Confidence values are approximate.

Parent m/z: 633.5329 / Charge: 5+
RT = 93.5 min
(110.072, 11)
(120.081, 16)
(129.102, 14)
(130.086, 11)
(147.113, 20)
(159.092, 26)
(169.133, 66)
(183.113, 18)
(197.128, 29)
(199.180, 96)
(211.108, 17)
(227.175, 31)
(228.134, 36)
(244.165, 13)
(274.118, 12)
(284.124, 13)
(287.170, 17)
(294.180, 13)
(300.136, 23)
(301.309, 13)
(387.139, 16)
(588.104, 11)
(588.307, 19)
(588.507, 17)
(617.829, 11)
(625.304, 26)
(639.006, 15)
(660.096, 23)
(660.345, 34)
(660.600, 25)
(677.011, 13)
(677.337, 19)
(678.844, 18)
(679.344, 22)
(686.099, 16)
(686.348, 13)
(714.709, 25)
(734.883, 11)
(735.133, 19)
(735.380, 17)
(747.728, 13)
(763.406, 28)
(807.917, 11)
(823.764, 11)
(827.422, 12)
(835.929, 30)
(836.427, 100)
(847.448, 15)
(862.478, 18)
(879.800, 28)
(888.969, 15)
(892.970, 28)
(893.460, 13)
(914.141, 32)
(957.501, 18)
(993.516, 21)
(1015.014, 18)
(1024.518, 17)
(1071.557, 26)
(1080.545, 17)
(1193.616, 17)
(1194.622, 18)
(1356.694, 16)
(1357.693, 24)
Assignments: 228.134 is b(2), 914.141 is y(24)(3+), 879.800 is y(23)(3+), 1071.557 is y(18)(2+), 714.709 is y(18)(3+), 300.136 is PVC internal, 147.113 is y(1), 677.337 is b(7)-H2O, 588.307 is y(26)(5+) iso1, 957.501 is y(16)(2+), 1015.014 is y(17)(2+), 588.507 is y(26)(5+) iso2, 211.108 is b(2)-NH3, 120.081 is Imm-F, 847.448 is y(22)(3+), 888.969 is y(15)(2+), 129.102 is y(1)-H2O, 677.011 is y(17)(3+), 747.728 is y(19)(3+), 284.124 is PAD internal, 110.072 is Imm-H, 130.086 is y(1)-NH3, 823.764 is y(21)(3+), 588.104 is y(26)(5+), 617.829 is y(10)(2+)
Peptide call: INPVCPADLVIDHSIQVDFNRRADSLQK (very likely, 90%)
Share of listed intensity explained: 32% | Backbone bonds with an ion: 12 of 27 | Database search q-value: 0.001 | From protein: Cytoplasmic aconitate hydratase (Aco1, P28271) | Taxon: Mus musculus | Residues whose order the peaks leave open: I1-N2, P3-V4, D8-L9, S14-D18, F19-Q27

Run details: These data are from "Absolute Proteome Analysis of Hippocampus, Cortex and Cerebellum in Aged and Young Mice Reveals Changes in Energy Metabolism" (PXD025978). This sample is of Mus musculus origin. Sample conditions: strain: C57BL/10J; extract: SDS lysate, MED FASP LysC and trypsin digest. Proteins were proteolysed with trypsin. MS/MS on Q Exactive HF, fragmentation by HCD.